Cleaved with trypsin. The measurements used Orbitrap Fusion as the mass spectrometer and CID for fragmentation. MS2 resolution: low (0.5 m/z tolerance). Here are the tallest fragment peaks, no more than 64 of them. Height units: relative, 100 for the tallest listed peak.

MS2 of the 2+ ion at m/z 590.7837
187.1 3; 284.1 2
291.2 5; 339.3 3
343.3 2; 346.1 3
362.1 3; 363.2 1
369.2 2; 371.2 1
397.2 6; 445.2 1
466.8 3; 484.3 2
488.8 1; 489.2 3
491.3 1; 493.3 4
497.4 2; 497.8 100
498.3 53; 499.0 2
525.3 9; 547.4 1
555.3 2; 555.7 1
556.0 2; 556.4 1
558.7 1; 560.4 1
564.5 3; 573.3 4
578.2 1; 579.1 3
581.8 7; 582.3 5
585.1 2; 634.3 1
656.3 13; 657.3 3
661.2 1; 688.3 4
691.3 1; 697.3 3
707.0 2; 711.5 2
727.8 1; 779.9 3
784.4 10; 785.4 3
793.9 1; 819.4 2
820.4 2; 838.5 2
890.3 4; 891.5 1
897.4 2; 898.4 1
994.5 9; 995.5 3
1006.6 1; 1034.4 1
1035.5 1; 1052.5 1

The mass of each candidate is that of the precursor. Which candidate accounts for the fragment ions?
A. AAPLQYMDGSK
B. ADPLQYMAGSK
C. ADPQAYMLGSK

The answer is B, ADPLQYMAGSK. Matches among the b and y ions: 4 for A, 17 for B and 9 for C.

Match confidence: almost certain, 99%
Assignments:
187.1 → b2
284.1 → b3
291.2 → y3
362.1 → y4
363.2 → y4 isotope
369.2 → a4
397.2 → b4
493.3 → y5
497.8 → y9++
525.3 → b5
581.8 → precursor-H2O++
656.3 → y6
657.3 → y6 isotope
688.3 → b6
784.4 → y7
785.4 → y7 isotope
819.4 → b7
890.3 → b8
891.5 → b8 isotope
994.5 → y9
995.5 → y9 isotope